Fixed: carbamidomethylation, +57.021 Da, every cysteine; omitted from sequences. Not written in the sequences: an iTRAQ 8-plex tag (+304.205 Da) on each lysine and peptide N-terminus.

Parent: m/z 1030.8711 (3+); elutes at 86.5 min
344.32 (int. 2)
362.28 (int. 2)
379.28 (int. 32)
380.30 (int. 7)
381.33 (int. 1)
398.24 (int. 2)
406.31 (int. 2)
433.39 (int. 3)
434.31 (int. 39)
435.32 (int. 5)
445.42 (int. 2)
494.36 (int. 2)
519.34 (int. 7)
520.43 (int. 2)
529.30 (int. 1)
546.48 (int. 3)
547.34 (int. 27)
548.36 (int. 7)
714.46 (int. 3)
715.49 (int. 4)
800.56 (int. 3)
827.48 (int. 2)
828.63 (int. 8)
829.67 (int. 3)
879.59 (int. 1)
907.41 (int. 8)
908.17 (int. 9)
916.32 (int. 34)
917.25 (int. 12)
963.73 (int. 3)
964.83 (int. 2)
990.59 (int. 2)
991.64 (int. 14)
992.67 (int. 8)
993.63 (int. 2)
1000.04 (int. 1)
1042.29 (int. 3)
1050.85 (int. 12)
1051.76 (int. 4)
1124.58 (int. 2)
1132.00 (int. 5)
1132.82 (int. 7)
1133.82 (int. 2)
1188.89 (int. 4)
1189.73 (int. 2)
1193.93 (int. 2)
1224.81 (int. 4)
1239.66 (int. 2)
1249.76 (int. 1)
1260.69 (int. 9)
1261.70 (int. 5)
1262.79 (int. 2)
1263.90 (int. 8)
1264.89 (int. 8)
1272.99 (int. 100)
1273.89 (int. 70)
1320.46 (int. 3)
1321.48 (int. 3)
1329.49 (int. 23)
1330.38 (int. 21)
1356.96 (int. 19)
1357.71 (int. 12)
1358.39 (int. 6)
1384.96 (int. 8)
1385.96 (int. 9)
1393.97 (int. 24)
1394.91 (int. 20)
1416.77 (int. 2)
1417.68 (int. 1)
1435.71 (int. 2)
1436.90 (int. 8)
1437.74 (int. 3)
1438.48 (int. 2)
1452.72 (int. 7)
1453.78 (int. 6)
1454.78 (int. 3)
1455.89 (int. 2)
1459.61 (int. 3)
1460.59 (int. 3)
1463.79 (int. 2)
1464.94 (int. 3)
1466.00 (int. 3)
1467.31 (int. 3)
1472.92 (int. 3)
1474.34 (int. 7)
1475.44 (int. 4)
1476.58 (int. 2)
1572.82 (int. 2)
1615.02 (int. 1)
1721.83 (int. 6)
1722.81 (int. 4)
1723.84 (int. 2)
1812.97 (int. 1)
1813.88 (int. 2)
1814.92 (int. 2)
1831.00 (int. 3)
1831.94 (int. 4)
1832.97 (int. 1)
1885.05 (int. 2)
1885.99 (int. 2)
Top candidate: EIPALYPGDQLLGYCSLFRVDGFR (prob. 99%)
Modified residues: only the fixed ones | Bonds covered: 8 of 23 | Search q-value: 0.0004 | Measured neutral mass: 3089.591 Da
Peak labels:
mz,ion
379.28,y3
380.30,y3 M+1
434.31,b1
435.32,b1 M+1
519.34,a2
547.34,b2
548.36,b2 M+1
715.49,b4
800.56,a5
827.48,b13-18^2
828.63,b5
829.67,b5 M+1
916.32,y15^2
991.64,b6
1050.85,y18^2
1188.89,y20^2
1239.66,y10-17
1260.69,b9
1261.70,b9 M+1
1263.90,y22-18^2
1272.99,y22^2
1329.49,y23^2
1356.96,b21^2
1615.02,b12
1831.00,y15
1831.94,y15 M+1

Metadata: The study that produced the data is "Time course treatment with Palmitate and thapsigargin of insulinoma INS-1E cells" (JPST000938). Biological source: Rattus rattus. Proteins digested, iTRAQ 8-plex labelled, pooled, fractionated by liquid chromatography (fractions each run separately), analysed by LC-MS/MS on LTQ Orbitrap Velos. The sample: material: INS-1E insulinoma cells; strain: INS-1E. The protease here was trypsin. Spectra were recorded on LTQ Orbitrap Velos using CID fragmentation. Fragment masses are of low resolution, good to about 0.5 m/z.